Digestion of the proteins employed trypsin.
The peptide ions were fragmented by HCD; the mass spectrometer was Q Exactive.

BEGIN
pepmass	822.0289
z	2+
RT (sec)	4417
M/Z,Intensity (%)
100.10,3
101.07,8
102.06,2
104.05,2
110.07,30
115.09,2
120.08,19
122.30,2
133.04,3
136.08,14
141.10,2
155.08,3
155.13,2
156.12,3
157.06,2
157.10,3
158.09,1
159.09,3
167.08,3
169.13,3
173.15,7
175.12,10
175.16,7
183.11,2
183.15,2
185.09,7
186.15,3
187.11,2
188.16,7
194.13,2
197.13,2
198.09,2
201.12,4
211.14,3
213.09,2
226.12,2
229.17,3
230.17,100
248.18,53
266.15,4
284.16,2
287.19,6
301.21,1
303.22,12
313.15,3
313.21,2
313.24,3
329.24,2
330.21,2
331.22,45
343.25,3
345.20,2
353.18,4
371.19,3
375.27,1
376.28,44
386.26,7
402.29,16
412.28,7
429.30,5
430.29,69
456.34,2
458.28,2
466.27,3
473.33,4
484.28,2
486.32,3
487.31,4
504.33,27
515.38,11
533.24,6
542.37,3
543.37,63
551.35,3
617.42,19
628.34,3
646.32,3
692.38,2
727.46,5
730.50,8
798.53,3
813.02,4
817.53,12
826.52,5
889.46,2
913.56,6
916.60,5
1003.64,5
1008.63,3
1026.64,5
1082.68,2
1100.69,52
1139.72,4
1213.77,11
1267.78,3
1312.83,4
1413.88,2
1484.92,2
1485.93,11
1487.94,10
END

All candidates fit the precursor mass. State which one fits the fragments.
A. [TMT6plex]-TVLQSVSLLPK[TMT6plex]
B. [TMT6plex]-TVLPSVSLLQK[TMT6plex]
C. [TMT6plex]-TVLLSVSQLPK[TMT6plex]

The peptide is [TMT6plex]-TVLPSVSLLQK[TMT6plex] (B).

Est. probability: 0.99
Interpreted peaks: 376.28 = y1 | 504.33 = y2 | 617.42 = y3 | 730.50 = y4 | 817.53 = y5 | 916.60 = y6 | 1003.64 = y7 | 1100.69 = y8 | 1213.77 = y9 | 1312.83 = y10 | 331.22 = b1 | 430.29 = b2 | 543.37 = b3 | 727.46 = b5 | 826.52 = b6 | 913.56 = b7 | 1026.64 = b8 | 1139.72 = b9 | 1267.78 = b10 | 486.32 = y2-H2O | 487.31 = y2-NH3 | 1082.68 = y8-H2O | 412.28 = b2-H2O | 1008.63 = b8-H2O | 303.22 = a1 | 402.29 = a2 | 515.38 = a3 | 798.53 = a6 | 813.02 = prec-H2O++ | 157.10 = PS-CO internal | 167.08 = PS-H2O internal | 183.11 = SL-H2O internal | 183.15 = LP-CO internal | 185.09 = PS internal | 187.11 = SV internal | 201.12 = SL internal | 211.14 = LP internal | 266.15 = PSV-H2O internal | 284.16 = PSV internal | 371.19 = PSVS internal | 484.28 = PSVSL internal | 101.07 = imm Q | 230.17 = whole tag